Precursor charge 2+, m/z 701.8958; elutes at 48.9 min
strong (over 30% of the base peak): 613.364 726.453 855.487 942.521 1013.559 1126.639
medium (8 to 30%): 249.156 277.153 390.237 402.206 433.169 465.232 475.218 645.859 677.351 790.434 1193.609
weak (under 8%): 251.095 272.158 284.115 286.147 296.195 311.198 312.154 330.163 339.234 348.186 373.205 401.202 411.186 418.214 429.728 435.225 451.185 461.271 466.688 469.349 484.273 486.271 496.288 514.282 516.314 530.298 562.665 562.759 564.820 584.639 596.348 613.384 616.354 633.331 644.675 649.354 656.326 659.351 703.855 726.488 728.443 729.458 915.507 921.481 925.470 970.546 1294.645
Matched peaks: y5 at 613.364, y8 at 942.521, y9 at 1013.559, y10 at 1126.639, y6 at 726.453, y7 at 855.487, b3 at 390.237, b2 at 277.153, b7 at 790.434, a2 at 249.156, b6 at 677.351, int. SEL at 330.163, int. LAS at 272.158, int. LASE at 401.202, a6 at 649.354, b5-H2O at 530.298, y4 at 516.314, b6-H2O at 659.351, b4 at 461.271, int. SEL-H2O at 312.154, y2-H2O at 286.147, int. YLAS at 435.225, y5-NH3 at 596.348
Candidate peptides:
1) IYLASELPVLER: confident
Mods: none
Monoisotopic mass: 1401.7868 Da
Precursor error: -6.9 ppm
Explained intensity: 68%
Backbone bonds with an ion: 7 of 11
Protein match: GntR-family transcriptional regulator (CCNA_01854, A0A0H3C8C4)
Position in protein: 158-169
Observed mass: 1401.777 Da
Order taken from the database: I1-Y2, V9-R12

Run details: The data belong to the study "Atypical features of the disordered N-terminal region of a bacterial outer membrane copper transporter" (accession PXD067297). This sample is of Caulobacter vibrioides NA1000 origin. Cleavage enzyme: trypsin. Mass spectrometer: timsTOF Pro.